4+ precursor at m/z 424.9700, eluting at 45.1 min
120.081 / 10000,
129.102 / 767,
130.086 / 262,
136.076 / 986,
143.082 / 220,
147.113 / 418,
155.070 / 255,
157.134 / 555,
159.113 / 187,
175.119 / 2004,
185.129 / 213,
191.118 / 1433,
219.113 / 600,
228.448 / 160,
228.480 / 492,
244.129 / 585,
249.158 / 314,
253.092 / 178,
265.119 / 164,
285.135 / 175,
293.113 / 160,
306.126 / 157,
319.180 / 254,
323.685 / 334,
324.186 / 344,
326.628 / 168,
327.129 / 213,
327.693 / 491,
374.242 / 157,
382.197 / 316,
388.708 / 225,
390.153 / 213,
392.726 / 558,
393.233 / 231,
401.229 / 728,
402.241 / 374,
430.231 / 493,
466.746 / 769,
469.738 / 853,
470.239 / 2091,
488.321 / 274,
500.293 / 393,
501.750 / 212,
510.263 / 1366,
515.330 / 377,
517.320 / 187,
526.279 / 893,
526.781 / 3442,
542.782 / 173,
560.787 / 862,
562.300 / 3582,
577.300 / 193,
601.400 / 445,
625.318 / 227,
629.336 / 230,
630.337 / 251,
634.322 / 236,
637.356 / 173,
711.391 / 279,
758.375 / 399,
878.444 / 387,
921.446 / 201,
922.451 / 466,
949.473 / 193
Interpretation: KDSVFTSMFHSVRR (prob. 0.99)
Modifications: none
Molecular formula: C74H117N23O21S
Monoisotopic mass: 1695.8515 Da
Error: -0.4 ppm
Intensity explained: 43%
Backbone bonds with an ion: 9 of 13
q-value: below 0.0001
Protein's organism: Homo sapiens
Observed mass: 1695.851 Da
Ions assigned: 175.119 is y1; 517.320 is y4; 327.693 is y5²⁺; 401.229 is y6²⁺; 466.746 is y7²⁺; 510.263 is y8²⁺; 560.787 is y9²⁺; 634.322 is y10²⁺; 244.129 is b2; 430.231 is b4; 577.300 is b5; 500.293 is y4-NH3; 637.356 is y5-NH3; 319.180 is y5-NH3²⁺; 501.750 is y8-NH3²⁺; 625.318 is y10-H2O²⁺; 285.135 is FH internal; 120.081 is immonium F

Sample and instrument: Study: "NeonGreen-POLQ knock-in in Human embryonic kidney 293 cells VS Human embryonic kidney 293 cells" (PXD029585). Biological source: Homo sapiens. Pull-down of endogenously NeonGreen-tagged DNA polymerase theta (Polθ) from nuclear extracts of HEK-293T knock-in cells to identify its binding partners, compared with the same beads incubated in extracts of untagged parental HEK cells. The study addresses how Polθ repairs DNA double-strand breaks in mitosis and interacts with homologous recombination proteins; three independent experiments were analysed. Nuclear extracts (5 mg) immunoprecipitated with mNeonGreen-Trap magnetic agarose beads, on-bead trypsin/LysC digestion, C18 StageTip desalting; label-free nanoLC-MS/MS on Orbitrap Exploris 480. Conditions of this sample: strain: HEK-293T; material: nuclear extract; extract: mNeonGreen-Trap immunoprecipitation. For digestion, trypsin was used. MS2 spectra: HCD, acquired on Orbitrap Exploris 480.